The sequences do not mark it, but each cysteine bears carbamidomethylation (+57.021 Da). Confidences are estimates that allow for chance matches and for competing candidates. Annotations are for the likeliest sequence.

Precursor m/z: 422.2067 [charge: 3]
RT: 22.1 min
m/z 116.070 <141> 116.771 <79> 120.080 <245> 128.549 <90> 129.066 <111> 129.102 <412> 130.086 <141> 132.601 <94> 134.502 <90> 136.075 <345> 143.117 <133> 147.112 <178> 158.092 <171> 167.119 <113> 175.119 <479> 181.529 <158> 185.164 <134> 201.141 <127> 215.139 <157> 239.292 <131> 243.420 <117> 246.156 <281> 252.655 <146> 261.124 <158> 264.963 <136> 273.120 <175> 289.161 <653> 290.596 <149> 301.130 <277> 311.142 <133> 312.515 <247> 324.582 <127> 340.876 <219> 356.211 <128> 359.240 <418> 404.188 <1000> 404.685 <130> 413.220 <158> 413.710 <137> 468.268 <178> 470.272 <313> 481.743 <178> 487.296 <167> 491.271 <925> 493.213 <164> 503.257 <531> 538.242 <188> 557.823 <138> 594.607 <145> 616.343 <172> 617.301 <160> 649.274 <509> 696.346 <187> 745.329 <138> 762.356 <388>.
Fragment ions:
175.119	y1 +R
289.161	y3 +GG
404.188	y4 +D
503.257	y5 +V
616.343	y6 +L
301.130	b2 +YH
649.274	b5 +GYQ
762.356	b6 +L
158.092	y1-NH3
745.329	b6-NH3
136.075	immonium Y
Assignment: YHGYQLVDGGR
Confidence: 99%
Next best: none found
Mods: none; Precursor error: -1.1 ppm; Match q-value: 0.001; Protein match: Transcriptional adapter 2-beta (TADA2B, Q86TJ2); Species: Homo sapiens; Order taken from the database: Y1-H2, G3-Q5

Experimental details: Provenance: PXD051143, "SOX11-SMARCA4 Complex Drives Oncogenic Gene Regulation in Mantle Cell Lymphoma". Sample: Homo sapiens. Recorded for this sample: strain: JVM2; material: nuclear protein extract; genotype: BioID2-SOX11 fusion; treatment: doxycycline 0.1 ug/mL and biotin 50 uM; time: 24 h; extract: streptavidin pull-down of biotinylated proteins. The peptides come from proteins digested with trypsin. Mass spectrometer Orbitrap Fusion Lumos, fragmentation HCD.